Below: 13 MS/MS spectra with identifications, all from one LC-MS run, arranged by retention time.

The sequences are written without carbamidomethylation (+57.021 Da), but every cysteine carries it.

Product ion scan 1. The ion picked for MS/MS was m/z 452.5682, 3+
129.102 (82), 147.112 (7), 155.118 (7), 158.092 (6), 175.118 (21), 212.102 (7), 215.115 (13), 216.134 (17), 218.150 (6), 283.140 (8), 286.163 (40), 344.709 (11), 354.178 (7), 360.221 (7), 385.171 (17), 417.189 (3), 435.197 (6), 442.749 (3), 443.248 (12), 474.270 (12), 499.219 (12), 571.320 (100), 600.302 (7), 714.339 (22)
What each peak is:
- y6, 571.320
- y1-18, 129.102
- y6(2+), 286.163
- b7, 714.339
- PTAD internal, 385.171
- b2, 216.134
- y5, 474.270
- NAP internal, 283.140
- y1, 147.112
- APNA internal, 354.178
- y4, 360.221
- b6, 600.302
- PN internal, 212.102
- y2, 218.150
Likeliest peptide: SKPTADNAPNAAAK [99%]

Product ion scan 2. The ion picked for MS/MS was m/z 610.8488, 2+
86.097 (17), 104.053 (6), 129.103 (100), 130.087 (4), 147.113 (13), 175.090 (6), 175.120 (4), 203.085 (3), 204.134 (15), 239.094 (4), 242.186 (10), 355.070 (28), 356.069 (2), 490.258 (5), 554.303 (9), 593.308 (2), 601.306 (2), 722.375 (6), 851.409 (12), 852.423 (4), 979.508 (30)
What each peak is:
- y1-18, 129.103
- y8, 979.508
- imm. L/I, 86.097
- y2, 204.134
- y1, 147.113
- y7, 851.409
- b2, 242.186
- y9(2+), 554.303
- y6, 722.375
- y8(2+), 490.258
- y1-17, 130.087
Likeliest peptide: LKKELEFEGK [99%]

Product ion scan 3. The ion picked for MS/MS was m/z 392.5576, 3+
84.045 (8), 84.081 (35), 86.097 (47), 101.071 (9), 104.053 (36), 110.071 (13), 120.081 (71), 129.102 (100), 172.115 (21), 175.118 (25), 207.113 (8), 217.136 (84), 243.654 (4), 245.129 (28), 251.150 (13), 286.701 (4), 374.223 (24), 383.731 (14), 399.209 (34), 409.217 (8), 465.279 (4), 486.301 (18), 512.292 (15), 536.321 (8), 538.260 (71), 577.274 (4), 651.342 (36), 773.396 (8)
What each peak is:
- imm. L/I, 86.097
- y3, 399.209
- y1, 175.118
- y4, 512.292
- imm. H, 110.071
- b2, 251.150
- imm. Q, 101.071
- imm. Q-17, 84.045
- b5, 536.321
- b4, 465.279
Likeliest peptide: HLTIAQISHR [99%]

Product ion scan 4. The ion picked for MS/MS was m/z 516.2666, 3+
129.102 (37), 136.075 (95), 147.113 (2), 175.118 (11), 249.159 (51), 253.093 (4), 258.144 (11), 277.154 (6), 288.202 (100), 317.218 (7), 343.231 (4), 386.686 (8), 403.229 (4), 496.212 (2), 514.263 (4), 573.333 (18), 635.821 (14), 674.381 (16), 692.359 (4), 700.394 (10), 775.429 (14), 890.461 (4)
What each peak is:
- y2, 288.202
- imm. Y, 136.075
- a2, 249.159
- y5, 573.333
- y6, 674.381
- y11(2+), 635.821
- y7, 775.429
- y1, 175.118
- b6(2+), 386.686
- b2, 277.154
- y12(2+), 692.359
- y8, 890.461
- y3, 403.229
- DH internal, 253.093
- y9(2+), 514.263
- KDHD internal, 496.212
Likeliest peptide: YLKDHDTTGLDIR [99%]

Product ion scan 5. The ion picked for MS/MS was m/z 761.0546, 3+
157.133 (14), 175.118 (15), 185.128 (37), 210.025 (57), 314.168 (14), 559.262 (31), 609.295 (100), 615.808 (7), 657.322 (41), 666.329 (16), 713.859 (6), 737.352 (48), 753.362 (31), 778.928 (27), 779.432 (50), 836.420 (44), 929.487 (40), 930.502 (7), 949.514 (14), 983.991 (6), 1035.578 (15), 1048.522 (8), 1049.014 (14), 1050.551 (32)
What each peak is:
- y5, 609.295
- y6, 737.352
- y7, 836.420
- b11-18(2+), 657.322
- b2, 185.128
- y9, 1050.551
- b9(2+), 559.262
- b11(2+), 666.329
- y1, 175.118
- b3, 314.168
- a2, 157.133
- y8, 949.514
- y17(2+), 1048.522
- b10(2+), 615.808
- b12-18(2+), 713.859
- y16(2+), 983.991
Likeliest peptide: LAELCQHHQITLVQPSSYR at M+1 [90%]

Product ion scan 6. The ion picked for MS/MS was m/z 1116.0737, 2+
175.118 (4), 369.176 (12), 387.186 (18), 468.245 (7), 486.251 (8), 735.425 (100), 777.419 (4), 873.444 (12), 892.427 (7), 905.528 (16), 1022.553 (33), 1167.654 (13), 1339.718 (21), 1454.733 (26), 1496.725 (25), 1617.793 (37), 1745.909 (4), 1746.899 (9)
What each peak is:
- y6, 735.425
- y14, 1617.793
- y13, 1454.733
- b14, 1496.725
- y12, 1339.718
- b4, 387.186
- y8, 905.528
- y10, 1167.654
- y15(2+), 873.444
- b4-18, 369.176
- b5, 486.251
- b8, 892.427
- b5-18, 468.245
- y1, 175.118
- y15, 1745.909
- b7, 777.419
Likeliest peptide: VADTVKYDGDYVAVPVNIHR [90%]

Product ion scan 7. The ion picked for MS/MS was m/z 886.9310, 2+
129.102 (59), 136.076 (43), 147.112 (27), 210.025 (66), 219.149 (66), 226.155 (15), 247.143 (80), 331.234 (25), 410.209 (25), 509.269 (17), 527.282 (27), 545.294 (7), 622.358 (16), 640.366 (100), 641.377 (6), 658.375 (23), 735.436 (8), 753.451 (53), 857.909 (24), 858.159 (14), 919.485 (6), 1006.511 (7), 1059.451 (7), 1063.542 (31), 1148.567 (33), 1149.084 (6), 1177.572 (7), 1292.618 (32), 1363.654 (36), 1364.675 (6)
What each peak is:
- b2, 247.143
- a2, 219.149
- y1-18, 129.102
- imm. Y, 136.076
- y13, 1363.654
- y12, 1292.618
- y10, 1063.542
- y1, 147.112
- y3, 331.234
- b3, 410.209
- y9, 1006.511
- y11, 1177.572
- y8, 919.485
Likeliest peptide: VFYADNGSSCIEVALK [99%]

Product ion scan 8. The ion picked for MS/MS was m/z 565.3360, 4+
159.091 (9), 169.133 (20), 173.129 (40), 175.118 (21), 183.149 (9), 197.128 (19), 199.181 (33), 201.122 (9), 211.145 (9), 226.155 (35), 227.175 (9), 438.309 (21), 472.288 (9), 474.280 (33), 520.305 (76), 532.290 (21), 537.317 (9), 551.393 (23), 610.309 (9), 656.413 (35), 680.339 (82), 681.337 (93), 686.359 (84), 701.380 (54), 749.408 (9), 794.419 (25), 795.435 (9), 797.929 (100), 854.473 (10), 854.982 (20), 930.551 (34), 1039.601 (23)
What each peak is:
- y13(2+), 797.929
- y5, 686.359
- y8(2+), 520.305
- PK internal, 226.155
- II-28 internal, 199.181
- y3, 474.280
- y8, 1039.601
- b5, 551.393
- b4, 438.309
- y13(3+), 532.290
- y1, 175.118
- y14(2+)+i, 854.982
- PV-28 internal, 169.133
- PV internal, 197.128
- y14(2+), 854.473
- imm. W, 159.091
- b2, 211.145
- II internal, 227.175
- y12(2+), 749.408
- a2, 183.149
Likeliest peptide: IPVKIIPTDELPKKPDWIR [99%]

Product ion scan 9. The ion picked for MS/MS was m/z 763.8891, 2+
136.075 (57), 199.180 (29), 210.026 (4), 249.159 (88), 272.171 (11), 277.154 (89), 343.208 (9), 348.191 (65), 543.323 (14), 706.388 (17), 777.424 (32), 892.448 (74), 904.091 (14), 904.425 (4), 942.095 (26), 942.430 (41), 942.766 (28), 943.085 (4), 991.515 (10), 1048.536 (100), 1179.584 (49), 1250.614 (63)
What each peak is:
- y10, 1048.536
- b2, 277.154
- a2, 249.159
- y8, 892.448
- b3, 348.191
- y12, 1250.614
- imm. Y, 136.075
- y11, 1179.584
- y7, 777.424
- y6, 706.388
- y5, 543.323
- y2, 272.171
- y9, 991.515
- y3, 343.208
Likeliest peptide: LYAMGVDAYSLAPR [99%]

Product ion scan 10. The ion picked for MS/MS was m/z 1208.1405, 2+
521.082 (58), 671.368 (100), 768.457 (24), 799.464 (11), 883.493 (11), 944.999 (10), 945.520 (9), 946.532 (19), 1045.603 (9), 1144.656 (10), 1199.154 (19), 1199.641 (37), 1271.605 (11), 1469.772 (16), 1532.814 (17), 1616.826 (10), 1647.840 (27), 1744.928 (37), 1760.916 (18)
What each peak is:
- y6, 671.368
- b16, 1744.928
- prec-17(2+), 1199.641
- y14, 1647.840
- b8, 768.457
- y8, 946.532
- prec-18(2+), 1199.154
- y15, 1760.916
- y13, 1532.814
- b14, 1469.772
- b12, 1271.605
- b9, 883.493
- y7, 799.464
- y16(2+), 944.999
- y10, 1144.656
- b15, 1616.826
- y9, 1045.603
Likeliest peptide: AALGVDKIDSWDVVFKPENIAK [90%]

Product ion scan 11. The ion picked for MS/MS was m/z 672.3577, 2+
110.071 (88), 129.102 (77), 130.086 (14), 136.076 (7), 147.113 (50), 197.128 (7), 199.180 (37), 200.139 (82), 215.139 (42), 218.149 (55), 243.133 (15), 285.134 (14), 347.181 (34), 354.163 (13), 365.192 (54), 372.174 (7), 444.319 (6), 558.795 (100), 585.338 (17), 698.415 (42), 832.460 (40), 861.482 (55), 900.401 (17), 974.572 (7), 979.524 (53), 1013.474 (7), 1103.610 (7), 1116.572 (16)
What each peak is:
- y9(2+), 558.795
- imm. H, 110.071
- a2, 200.139
- y1-18, 129.102
- y2, 218.149
- b3, 365.192
- y8, 979.524
- y1, 147.113
- y7, 832.460
- b3-18, 347.181
- b7, 900.401
- y9, 1116.572
- HF internal, 285.134
- y1-17, 130.086
- b8, 1013.474
- y4, 444.319
Likeliest peptide: NIHFSWDILAK [99%]

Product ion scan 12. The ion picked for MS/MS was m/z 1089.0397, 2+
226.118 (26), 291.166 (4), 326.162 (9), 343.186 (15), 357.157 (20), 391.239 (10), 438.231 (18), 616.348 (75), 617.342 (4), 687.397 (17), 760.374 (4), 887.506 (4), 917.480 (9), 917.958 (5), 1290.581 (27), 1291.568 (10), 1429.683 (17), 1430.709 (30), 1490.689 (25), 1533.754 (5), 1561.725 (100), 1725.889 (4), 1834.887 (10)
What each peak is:
- b13, 1561.725
- y5, 616.348
- b10, 1290.581
- PQ internal, 226.118
- b12, 1490.689
- PQM internal, 357.157
- y6, 687.397
- b2, 343.186
- y3, 391.239
- y16, 1834.887
- b2-17, 326.162
- y16(2+), 917.958
- y8, 887.506
Likeliest peptide: WRPFCPSMLDTVAPQMIK [90%]

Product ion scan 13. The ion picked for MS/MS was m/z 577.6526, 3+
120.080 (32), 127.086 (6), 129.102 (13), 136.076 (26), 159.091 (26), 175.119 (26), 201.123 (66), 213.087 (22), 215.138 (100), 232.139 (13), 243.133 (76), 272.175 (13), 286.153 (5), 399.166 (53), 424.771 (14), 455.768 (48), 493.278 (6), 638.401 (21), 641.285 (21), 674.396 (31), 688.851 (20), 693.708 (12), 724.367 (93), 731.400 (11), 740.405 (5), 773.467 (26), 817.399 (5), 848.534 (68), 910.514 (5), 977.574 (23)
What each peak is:
- a2, 215.138
- b2, 243.133
- y8, 848.534
- PDW internal, 399.166
- imm. W, 159.091
- y9, 977.574
- b5, 641.285
- y6, 638.401
- y8(2+), 424.771
- y1-18, 129.102
Likeliest peptide: IEPDWIEPLAGHLIK [90%]

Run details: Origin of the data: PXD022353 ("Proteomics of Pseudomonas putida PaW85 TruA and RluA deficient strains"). The sample under study is from Pseudomonas putida KT2440. Experimental condition: strain: PaW85 (KT2440 isogenic); material: whole cells; genotype: wild type; medium: M9 glucose + casamino acids; time: mid-log phase. The peptides result from digestion with trypsin. Data acquired on LTQ Orbitrap XL.